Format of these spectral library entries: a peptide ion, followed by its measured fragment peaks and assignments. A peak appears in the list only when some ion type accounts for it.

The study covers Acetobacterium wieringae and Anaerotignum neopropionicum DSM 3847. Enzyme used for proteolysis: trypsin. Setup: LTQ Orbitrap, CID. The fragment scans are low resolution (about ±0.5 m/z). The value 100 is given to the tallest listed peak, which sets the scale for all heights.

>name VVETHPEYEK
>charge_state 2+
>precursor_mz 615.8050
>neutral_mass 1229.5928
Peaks
439.3=14 y3,
452.5=17 y7++,
516.7=29 y8++,
566.4=67 b5 or y9++,
606.8=32 precursor-H2O++,
665.4=97 y5,
792.4=15 b7,
802.4=39 y6,
903.4=40 y7,
904.4=15 y7 M+1,
1032.6=100 y8,
1033.6=9 y8 M+1,
1084.6=13 b9
$$$$
How sure: 99%

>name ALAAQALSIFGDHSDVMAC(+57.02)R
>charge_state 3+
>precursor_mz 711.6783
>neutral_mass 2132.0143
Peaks
327.0=13 b4,
526.3=9 b6,
545.7=15 y9++,
574.3=32 y10++,
622.2=11 b7-NH3,
647.8=40 y11++,
748.1=70 y13++,
804.4=100 y14++,
840.2=44 y15++,
855.3=10 b17-H2O++,
864.4=9 b17++,
904.1=51 y16++,
939.6=26 y17++,
975.1=98 y8 or y18++,
986.3=16 b10
$$$$
How sure: 99%

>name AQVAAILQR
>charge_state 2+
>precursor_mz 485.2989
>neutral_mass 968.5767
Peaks
183.0=20 b2-NH3,
200.1=33 b2,
299.1=26 b3,
303.2=20 y2,
353.2=5 b4-NH3,
370.2=20 b4,
385.8=3 y7++,
416.3=37 y3,
424.1=5 b5-NH3,
441.2=15 b5,
449.8=3 y8++,
476.5=37 precursor-H2O++,
529.4=33 y4,
537.4=10 b6-NH3,
554.1=22 b6,
600.6=40 y5,
650.3=4 b7-NH3,
667.3=15 b7,
671.5=100 y6,
753.5=3 y7-NH3,
770.4=97 y7
$$$$
How sure: 99%

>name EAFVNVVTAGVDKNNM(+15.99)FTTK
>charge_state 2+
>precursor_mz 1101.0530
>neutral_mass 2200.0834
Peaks
544.3=3 b5-NH3,
642.4=12 b6-H2O,
660.4=4 b6,
741.4=4 b7-H2O,
843.4=3 b8-NH3,
871.4=6 y7,
872.4=2 y7 M+1,
878.1=7 y16++,
913.4=5 b9-H2O,
931.3=4 b9,
970.4=3 b10-H2O,
988.4=4 b10,
999.5=18 y8,
1000.5=7 y8 M+1,
1001.2=3 y18++,
1069.7=100 b11-H2O,
1092.3=17 precursor-H2O++,
1213.6=3 y10,
1252.6=3 y11-H2O,
1270.5=27 y11,
1271.6=11 y11 M+1,
1324.5=3 y12-NH3,
1341.5=12 y12,
1342.4=4 y12 M+1,
1424.6=4 y13-H2O,
1442.7=31 y13,
1443.7=12 y13 M+1,
1542.0=17 y14,
1542.8=6 y14 M+1,
1640.8=3 y15,
1754.9=4 y16
$$$$
How sure: 99%

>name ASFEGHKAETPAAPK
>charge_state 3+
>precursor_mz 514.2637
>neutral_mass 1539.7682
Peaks
244.2=5 y2,
456.9=11 y9++,
461.7=63 y13+++,
479.4=11 b9++,
483.4=20 y5,
484.4=6 y5 M+1,
554.1=32 y11++,
584.4=7 y6,
618.4=26 y12++,
629.3=5 b6,
683.1=18 y13-H2O++,
692.1=100 y13++,
713.4=6 y7,
735.4=25 y14++,
784.3=17 y8,
785.4=5 y8 M+1
$$$$
How sure: 99%